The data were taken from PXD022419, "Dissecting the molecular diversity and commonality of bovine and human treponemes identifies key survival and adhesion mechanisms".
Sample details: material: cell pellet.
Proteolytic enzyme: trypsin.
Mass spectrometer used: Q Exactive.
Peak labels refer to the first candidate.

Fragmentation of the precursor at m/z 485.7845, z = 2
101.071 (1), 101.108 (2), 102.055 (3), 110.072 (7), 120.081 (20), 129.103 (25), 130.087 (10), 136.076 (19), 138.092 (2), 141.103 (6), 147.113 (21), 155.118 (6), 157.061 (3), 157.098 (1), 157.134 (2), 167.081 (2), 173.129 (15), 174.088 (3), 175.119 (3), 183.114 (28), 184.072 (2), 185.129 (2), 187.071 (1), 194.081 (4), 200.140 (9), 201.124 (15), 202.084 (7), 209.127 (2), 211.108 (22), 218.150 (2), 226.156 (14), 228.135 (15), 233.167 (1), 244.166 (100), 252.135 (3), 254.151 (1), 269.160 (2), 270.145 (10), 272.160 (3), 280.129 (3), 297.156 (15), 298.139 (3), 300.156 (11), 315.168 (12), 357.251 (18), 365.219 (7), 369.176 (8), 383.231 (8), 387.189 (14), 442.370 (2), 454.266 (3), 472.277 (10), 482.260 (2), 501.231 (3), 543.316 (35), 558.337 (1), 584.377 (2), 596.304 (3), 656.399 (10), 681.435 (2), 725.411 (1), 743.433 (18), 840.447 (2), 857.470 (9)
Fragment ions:
* 244.166 = y2
* 543.316 = y5
* 183.114 = int SI-H2O
* 129.103 = y1-H2O
* 211.108 = b2-NH3
* 147.113 = y1
* 357.251 = y3
* 743.433 = y7
* 228.135 = b2
* 173.129 = int SI-CO
* 201.124 = int SI
* 297.156 = b3-H2O
* 226.156 = y2-H2O
* 387.189 = int SIAD
* 315.168 = b3
* 300.156 = int IAD
* 130.087 = y1-NH3
* 472.277 = y4
* 656.399 = y6
* 200.140 = a2
* 857.470 = y8
* 202.084 = int NS
* 596.304 = b6-H2O
* 454.266 = y4-H2O
* 174.088 = int NS-CO
* 298.139 = b3-NH3
* 272.160 = y5²⁺
* 840.447 = y8-NH3
* 482.260 = b5-NH3
* 101.108 = Imm-K
* 185.129 = int IA
* 157.134 = int IA-CO
* 184.072 = int NS-H2O
* 187.071 = int AD
ID: LNSIADLPK
Chance of being right: 0.99
Could also be: nothing close
Chemical formula: C43H75N11O14
Precursor mass error: +5.1 ppm
Intensity explained: 77%
Cleavages seen: 8 of 8
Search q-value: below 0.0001
Measured neutral mass: 969.554 Da